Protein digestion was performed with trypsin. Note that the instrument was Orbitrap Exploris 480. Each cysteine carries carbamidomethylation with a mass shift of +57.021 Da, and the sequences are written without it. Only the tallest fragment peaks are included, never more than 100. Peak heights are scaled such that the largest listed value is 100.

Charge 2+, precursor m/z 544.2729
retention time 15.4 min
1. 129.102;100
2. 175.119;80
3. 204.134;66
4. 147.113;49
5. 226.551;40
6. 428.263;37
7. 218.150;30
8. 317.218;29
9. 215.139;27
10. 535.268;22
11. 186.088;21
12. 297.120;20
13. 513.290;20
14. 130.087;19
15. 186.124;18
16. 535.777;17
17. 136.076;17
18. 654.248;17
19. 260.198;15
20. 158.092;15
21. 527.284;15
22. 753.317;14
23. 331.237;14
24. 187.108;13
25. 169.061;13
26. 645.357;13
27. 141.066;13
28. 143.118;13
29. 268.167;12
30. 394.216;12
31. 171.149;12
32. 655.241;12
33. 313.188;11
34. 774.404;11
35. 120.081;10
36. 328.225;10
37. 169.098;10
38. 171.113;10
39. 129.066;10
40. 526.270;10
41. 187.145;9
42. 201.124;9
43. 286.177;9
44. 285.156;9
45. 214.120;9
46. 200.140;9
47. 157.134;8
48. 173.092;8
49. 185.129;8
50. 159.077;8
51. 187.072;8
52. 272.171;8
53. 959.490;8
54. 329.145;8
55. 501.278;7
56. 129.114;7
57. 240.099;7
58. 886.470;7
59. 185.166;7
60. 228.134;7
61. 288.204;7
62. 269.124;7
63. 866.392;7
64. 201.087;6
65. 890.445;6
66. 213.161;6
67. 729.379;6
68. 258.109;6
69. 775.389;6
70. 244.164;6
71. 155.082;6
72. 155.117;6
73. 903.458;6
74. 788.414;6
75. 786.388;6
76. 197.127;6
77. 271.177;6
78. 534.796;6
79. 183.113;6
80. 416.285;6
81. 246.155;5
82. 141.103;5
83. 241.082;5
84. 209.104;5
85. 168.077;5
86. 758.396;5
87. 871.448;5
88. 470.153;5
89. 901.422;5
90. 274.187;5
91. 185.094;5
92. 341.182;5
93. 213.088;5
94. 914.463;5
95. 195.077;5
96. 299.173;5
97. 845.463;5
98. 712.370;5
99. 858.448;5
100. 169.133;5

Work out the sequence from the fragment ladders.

Taking the precursor at m/z 544.2729 with its charge of 2+, we get a neutral mass of 1086.531 Da.

y series, C-terminal end first, starting from the mass of water plus a proton (19.018):
y1 147.113: +128.095 = K
y2 204.134: +57.021 = G
y3 317.218: +113.084 = L/I
y4 416.285: +99.067 = V
y6 645.357: +229.072 = a gap (could be D + N, in either order)
y7 774.404: +129.047 = E
y9 959.490: +185.086 = a gap (could be A + N, or G + Q, in either order)
Whole peptide (MH+) minus the last y ion: 128.05 = Q

That gives Q[gap 185.086]E[gap 229.072]VLGK; these steps do not settle the rest. Each L may be isoleucine.

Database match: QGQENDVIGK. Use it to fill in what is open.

- GQ: calculated 185.080, observed 185.086
- ND: calculated 229.070, observed 229.072
Its calculated mass is 1086.531 Da, and the precursor gives 1086.531.

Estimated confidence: 99%
Ion assignments:
y(1)-H2O	129.102
y(1)-NH3	130.087
y(1)	147.113
a(2)	158.092
b(2)-H2O	168.077
b(2)-NH3	169.061
b(2)	186.088
y(2)-H2O	186.124
y(2)-NH3	187.108
y(2)	204.134
b(3)-NH3	297.120
y(3)	317.218
int NDV	329.145
y(4)	416.285
precursor-H2O++	535.268
y(6)	645.357
b(6)-H2O	654.248
b(6)-NH3	655.241
b(7)-H2O	753.317
y(7)	774.404
b(8)-H2O	866.392
y(9)	959.490